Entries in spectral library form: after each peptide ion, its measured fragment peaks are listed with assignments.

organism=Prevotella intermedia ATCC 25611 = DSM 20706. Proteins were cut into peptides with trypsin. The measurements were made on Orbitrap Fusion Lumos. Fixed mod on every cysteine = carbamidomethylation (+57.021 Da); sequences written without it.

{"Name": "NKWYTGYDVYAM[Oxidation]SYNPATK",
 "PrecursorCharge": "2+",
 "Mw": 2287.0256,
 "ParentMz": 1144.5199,
 "mz": [129.102,136.075,147.113,159.076,159.092,169.097,175.119,178.244,184.108,198.123,201.087,209.092,212.103,225.135,226.119,228.099,230.150,232.140,243.145,248.161,265.130,270.109,270.144,272.124,282.156,288.118,301.187,303.178,304.129,319.199,320.138,327.167,343.177,350.152,355.197,383.193,398.240,404.226,411.214,412.196,416.218,416.251,429.225,518.226,530.294,549.190,592.288,606.255,676.314,693.349,699.303,718.381,780.390,838.885,863.427,882.365,913.422,928.425,934.463,967.950,968.950,998.454,1017.545,1080.649,1097.529,1106.560,1112.540,1113.029,1136.047,1161.528,1162.538,1179.594,1180.604,1196.585,1260.600,1290.582,1311.609,1372.662,1374.658,1375.639,1395.728,1396.732,1438.653,1506.764,1523.788,1524.786,1531.708,1532.709,1533.690,1595.692,1632.752,1633.760,1686.853,1687.832,1696.769,1697.754,1722.792,1795.834,1796.825,1860.822],
 "rel": [73.7,27.1,13.9,14.0,12.9,9.0,13.7,25.1,19.6,14.3,17.9,39.5,8.1,17.7,55.6,8.3,9.5,11.1,59.6,30.4,10.9,11.0,13.5,15.9,18.3,8.5,34.0,8.5,10.7,9.1,7.7,8.1,7.6,11.3,9.3,9.5,9.3,16.5,19.7,7.7,8.7,100.0,75.3,8.5,35.6,7.8,37.1,20.8,10.2,13.3,7.9,8.2,22.3,8.4,19.2,8.9,9.2,9.3,19.7,9.7,12.0,13.9,14.2,12.8,17.7,9.7,15.7,12.4,11.7,15.2,16.9,10.8,26.0,10.9,10.2,12.7,15.6,10.8,15.8,16.9,20.7,36.7,14.7,9.8,19.8,27.7,12.1,15.3,10.0,13.0,8.8,16.3,10.9,16.5,11.8,17.4,11.8,12.6,21.0,11.2],
 "annotation": ["y1-H2O","Imm-Y","y1","","Imm-W","","","","","","","","","b2-H2O","b2-NH3","","y2-H2O","","b2","y2","","","int(PAT)","","","","y3-H2O","","","y3","","","","","","","y4-H2O","","b3-H2O","b3-NH3","","y4","b3","","y5","","b4","","b5-NH3","","","","y7","","y8-CH4SO","","b7","","y9-CH4SO","","","y9","","","y10-CH4SO","","","","","y10","y10 isotope","","","","y11","b10","","","","","","","","","","","y14-CH4SO","y14-CH4SO isotope","","b13","y15-CH4SO","y15-CH4SO isotope","","","y15","","","","",""]}
Reliability: very high, 99%

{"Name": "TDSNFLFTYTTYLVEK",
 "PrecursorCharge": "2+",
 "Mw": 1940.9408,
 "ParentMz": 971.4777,
 "mz": [120.081,129.102,130.086,136.076,147.113,171.076,175.119,184.072,189.087,199.072,202.082,203.067,216.134,217.082,233.165,234.124,240.134,249.124,258.145,261.159,262.119,265.118,276.155,286.104,299.100,304.114,304.131,317.110,344.197,348.155,349.151,355.125,357.177,359.194,360.193,366.166,373.134,375.201,375.224,378.204,383.117,400.146,401.130,415.162,417.214,418.157,431.192,445.208,446.165,446.223,449.203,461.240,464.179,479.253,488.309,495.224,502.194,512.178,519.219,520.206,525.269,530.190,532.241,537.231,547.215,548.202,562.287,565.226,572.304,578.263,578.318,594.257,596.272,612.269,615.278,624.302,633.289,643.276,651.372,660.297,661.286,678.312,707.341,725.352,743.363,752.420,759.335,824.416,853.467,872.424,873.411,890.423,953.468,1016.531,1117.578,1246.627,1255.700,1264.648,1377.729,1524.792],
 "rel": [25.0,27.7,6.5,13.1,20.8,8.1,9.8,7.3,15.9,6.6,37.8,7.2,6.2,55.2,12.8,12.5,7.2,6.7,24.9,12.4,8.6,17.9,25.0,15.0,8.3,14.9,8.8,11.9,9.8,21.6,35.7,15.1,8.9,8.0,7.0,11.8,6.6,9.5,27.0,8.0,6.4,27.3,15.8,6.9,13.3,26.5,8.8,7.2,6.7,6.3,6.2,11.4,12.7,7.2,41.4,6.8,13.9,6.8,8.8,25.9,6.3,10.3,8.8,21.4,19.2,17.5,6.4,55.1,12.7,10.8,6.6,9.7,8.3,11.4,8.9,8.1,22.2,10.4,31.9,9.2,8.9,11.2,11.9,13.6,9.1,22.3,13.9,8.9,29.1,12.6,7.0,8.7,8.2,33.7,69.0,8.9,9.5,100.0,38.2,10.5],
 "annotation": ["Imm-F","y1-H2O","y1-NH3","Imm-Y","y1","","","int(SN-H2O)","a2","b2-H2O","int(SN)","int(DS)","","b2","int(FL-CO)","int(NF-CO)","","int(FT)","y2-H2O","int(FL)","int(NF)","int(TY)","y2","b3-H2O","int(DSN-H2O)","b3","","int(DSN)","","int(TYT-H2O)","int(SNF)","","","","int(TYL-H2O)","int(TYT)","","int(NFL)","y3","int(TYL)","","b4-H2O","b4-NH3","","","b4","","","","","","","int(DSNF)","int(TTYL)","y4","","","","","","int(LFTY)","","","a5","b5-H2O","b5-NH3","","b5","","","","","","","","","","","y5","b6-H2O","b6-NH3","b6","","","","y6","","","y7","","","","","y8","y9","y10-H2O","","y10","y11","y12"]}
Reliability: very high, 99%

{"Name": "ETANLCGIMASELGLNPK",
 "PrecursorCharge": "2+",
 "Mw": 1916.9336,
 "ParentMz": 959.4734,
 "mz": [110.176,111.463,113.050,116.878,120.080,120.684,121.011,129.102,131.033,133.043,136.075,138.780,147.113,162.007,167.387,168.650,169.645,174.187,174.459,175.119,178.246,183.149,186.087,194.063,200.139,211.144,244.165,258.144,294.180,299.171,312.156,312.192,322.245,331.143,333.835,341.182,348.231,353.146,358.208,371.796,395.228,398.167,399.222,406.232,416.177,466.231,511.252,517.316,528.315,594.253,641.400,736.323,737.320,851.351,857.470,858.478,908.373,928.506,1001.523,1021.460,1059.554,1191.564,1192.570,1229.657,1370.660,1389.687,1910.341],
 "rel": [14.6,14.5,16.6,14.6,23.0,19.9,13.0,25.2,15.6,28.3,27.3,15.5,26.0,19.1,18.9,21.5,21.1,19.4,18.8,36.0,41.1,50.1,40.3,20.7,24.0,21.1,72.2,26.1,47.9,49.0,24.4,41.1,22.3,38.0,23.2,37.3,23.0,35.7,54.6,24.4,38.9,45.8,23.6,23.5,42.9,28.1,56.2,23.7,44.2,43.0,33.1,23.4,25.6,26.9,35.8,38.4,69.9,49.7,27.1,45.2,100.0,45.8,67.0,77.9,27.4,75.8,26.3],
 "annotation": ["","","","","","","","y1-H2O","","Imm-C(cam)","","","y1","","","","","","","","","","","","","","y2","","","int(ANL)","","","","int(LCG)","","y3-NH3","","","y3","","","b4-H2O","","","b4","","b5-H2O","","y5","","y6","","","","y8","y8 isotope","","y9","","","y10","","","y12","","y13",""]}
Reliability: very high, 99%

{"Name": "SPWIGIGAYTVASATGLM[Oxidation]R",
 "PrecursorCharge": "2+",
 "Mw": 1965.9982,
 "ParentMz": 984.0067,
 "mz": [120.081,129.102,136.076,147.112,157.097,159.092,171.113,175.119,185.092,199.108,201.087,224.103,242.113,255.149,256.144,258.144,271.176,272.176,284.139,299.171,300.171,301.166,312.171,327.203,336.134,339.202,353.161,357.192,371.171,396.233,397.224,400.198,428.192,428.261,439.233,442.282,454.246,456.261,484.255,488.252,513.282,523.266,541.277,543.290,593.305,600.348,614.330,615.785,626.366,634.358,654.360,687.379,751.377,752.123,758.415,784.435,810.434,822.073,822.413,837.424,857.484,880.473,882.474,883.499,921.481,940.525,958.530,994.467,1022.529,1053.608,1058.453,1121.594,1168.633,1179.575,1185.589,1192.630,1205.635,1231.631,1232.621,1249.651,1249.816,1256.629,1281.722,1313.649,1362.735,1368.750,1375.733,1376.736,1401.743,1402.737,1419.756,1420.564,1426.732,1468.734,1478.789,1483.755,1532.838,1553.839,1596.836,1718.920],
 "rel": [3.5,4.6,5.8,3.1,14.4,67.7,2.8,13.5,20.0,3.2,12.0,9.3,2.6,3.7,10.6,3.0,3.1,12.6,27.5,3.4,4.5,2.9,3.4,2.6,3.1,2.5,10.7,5.4,86.5,2.5,6.2,4.4,5.6,6.7,4.4,3.0,7.5,12.0,11.1,2.8,5.5,6.8,19.0,4.0,4.1,3.3,4.5,2.7,11.5,2.9,6.5,7.0,7.5,2.4,16.0,10.6,2.7,2.4,14.7,2.6,14.3,2.8,3.0,2.7,5.1,14.9,23.9,4.9,14.5,15.3,2.6,28.2,15.8,2.6,13.4,20.1,3.1,2.8,3.2,89.0,4.2,7.9,7.2,35.9,19.6,18.5,2.9,3.0,3.3,4.3,100.0,3.3,6.5,2.8,2.6,32.7,26.5,5.3,8.9,7.6],
 "annotation": ["","","Imm-Y","","a2","Imm-W","","y1","b2","","","","","","","int(VAS)","","","","int(GIGA)","","","","","","","b3-H2O","int(WIG)","b3","","int(PWI)","","","y4-CH4SO","","","int(PWIG)","a4","b4","","a5","b5-H2O","b5","","y5","y6-CH4SO","","","a6","","b6","y7-CH4SO","y7","","y8-CH4SO","","","","y8","","y9-CH4SO","","","","y9","","y10-CH4SO","","y10","","","y11-CH4SO","","","y11","y12-CH4SO","","","","y13-CH4SO","","y12","","y13","y14-CH4SO","","","","","","y15-CH4SO","","y14","","","y15","y16-CH4SO","","y16","y17-CH4SO"]}
Reliability: very high, 99%

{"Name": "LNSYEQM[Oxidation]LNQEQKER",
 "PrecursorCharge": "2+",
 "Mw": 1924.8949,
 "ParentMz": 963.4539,
 "mz": [109.371,117.552,120.466,120.736,121.978,132.041,135.261,136.075,139.514,140.708,175.119,210.923,223.107,228.134,251.103,269.707,275.393,297.156,304.162,315.167,365.144,432.258,433.207,494.186,534.258,560.316,619.320,619.814,627.622,689.359,755.959,797.849,817.416,818.408,914.435,923.445,931.458,954.950,1044.548,1127.579,1238.605,1239.601,1255.639,1319.635,1367.673,1384.686,1448.693,1634.774],
 "rel": [5.4,7.0,6.7,6.6,7.6,6.9,7.7,25.4,7.6,8.8,29.0,9.1,22.5,53.5,17.0,11.3,10.8,34.0,30.5,54.2,12.2,26.1,11.4,10.9,10.7,29.0,12.4,19.4,11.4,28.2,11.9,11.4,34.8,27.5,25.0,17.0,100.0,10.9,61.5,54.2,15.2,17.9,37.9,15.8,17.6,44.2,15.9,12.8],
 "annotation": ["","","","","","","","Imm-Y","","","y1","","int(SY-CO)","b2","int(SY)","","","b3-H2O","y2","b3","int(NSY)","y3","","int(NSYE)","","y4","","","","y5","","","y6","","y7-NH3","","y7","precursor-NH3++","y8","y9-CH4SO","","","y10-CH4SO","y10","","y11-CH4SO","y11","y13-CH4SO"]}
Reliability: very high, 99%